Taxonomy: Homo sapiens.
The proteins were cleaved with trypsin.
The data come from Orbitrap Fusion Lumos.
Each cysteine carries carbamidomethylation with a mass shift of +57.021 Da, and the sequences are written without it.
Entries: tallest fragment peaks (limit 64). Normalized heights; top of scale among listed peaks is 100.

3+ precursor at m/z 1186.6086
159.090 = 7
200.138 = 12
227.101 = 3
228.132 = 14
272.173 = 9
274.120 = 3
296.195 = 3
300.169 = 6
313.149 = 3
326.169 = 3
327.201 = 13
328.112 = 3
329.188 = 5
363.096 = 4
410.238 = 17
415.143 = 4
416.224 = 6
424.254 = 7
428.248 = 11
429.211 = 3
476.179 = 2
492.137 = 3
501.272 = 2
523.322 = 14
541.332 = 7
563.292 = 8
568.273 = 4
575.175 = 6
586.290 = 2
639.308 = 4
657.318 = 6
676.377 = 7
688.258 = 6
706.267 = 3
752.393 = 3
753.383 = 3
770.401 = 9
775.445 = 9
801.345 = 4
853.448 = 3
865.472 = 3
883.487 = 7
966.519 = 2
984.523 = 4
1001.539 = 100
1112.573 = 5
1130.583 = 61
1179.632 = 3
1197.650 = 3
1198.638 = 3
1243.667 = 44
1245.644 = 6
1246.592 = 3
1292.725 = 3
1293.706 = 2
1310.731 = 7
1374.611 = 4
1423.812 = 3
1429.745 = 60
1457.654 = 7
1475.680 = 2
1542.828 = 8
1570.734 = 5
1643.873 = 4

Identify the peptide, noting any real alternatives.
{"NLVTLPNTTATAILCSDETIWLEPEVLFSGPR": "99%"}

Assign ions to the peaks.
y9 (1001.539), y10 (1130.583), y12 (1429.745), y11 (1243.667), b4-H2O (410.238), b5-H2O (523.322), b2 (228.132), b3 (327.201), a2 (200.138), b4 (428.248), y2 (272.173), y7 (775.445), y5 (563.292), y13 (1542.828), b13 (1310.731), b5 (541.332), y6 (676.377), immonium W (159.090), int IW (300.169), y4 (416.224), y10-H2O (1112.573), y14 (1643.873), int CSD (363.096), b12 (1197.650), int PNT (313.149), int PEV (326.169), b12-H2O (1179.632), b14 (1423.812), b13-H2O (1292.725), int WLE (429.211), int CSDE (492.137), int LC (274.120), int EP (227.101), y9++ (501.272), b13-NH3 (1293.706), int LCSD (476.179)

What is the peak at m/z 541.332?
m/z 541.332 is b5: the first 5 residues (NLVTL), charge 1+.

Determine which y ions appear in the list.
y2, y4, y5, y6, y7, y9, y10, y11, y12, y13 and y14.

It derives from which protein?
Retinoid isomerohydrolase (RPE65, Q16518), residues 382 to 413.

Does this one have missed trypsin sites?
It has none.